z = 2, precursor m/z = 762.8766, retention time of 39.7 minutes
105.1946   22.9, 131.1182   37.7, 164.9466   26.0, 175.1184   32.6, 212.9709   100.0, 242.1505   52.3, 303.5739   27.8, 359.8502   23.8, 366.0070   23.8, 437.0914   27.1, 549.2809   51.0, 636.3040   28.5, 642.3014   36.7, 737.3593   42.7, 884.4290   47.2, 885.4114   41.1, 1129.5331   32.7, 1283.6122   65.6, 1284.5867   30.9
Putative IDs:
* LQGPSGTFTSPNYR (prob. 99%)
Molecular formula: C67H101N19O22; Monoisotopic mass: 1523.7369 Da; Precursor mass error: +1.2 ppm; Share of listed intensity explained: 52%; Bond coverage: 7 of 13; From protein: Cubilin (CUBN, F1MKV7); Protein positions: 2453-2466; Taxon: Bos taurus; Specificity: one end was not made by the enzyme; Residues the ladder does not order: L1-Q2, G3-P4, S5-T7, P11-Y13
Annotated peaks: y1 at 175.1184; b2 at 242.1505; y4 at 549.2809; y5 at 636.3040; y12^2+ at 642.3014; y6 at 737.3593; y7 at 884.4290; y10 at 1129.5331; y12 at 1283.6122

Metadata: The analysed material came from Bos taurus. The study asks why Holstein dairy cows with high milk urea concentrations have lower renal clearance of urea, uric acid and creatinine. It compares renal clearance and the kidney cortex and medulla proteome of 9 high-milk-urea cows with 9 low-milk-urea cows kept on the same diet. Cleavage enzyme: trypsin. Instrument for these spectra: Q Exactive HF.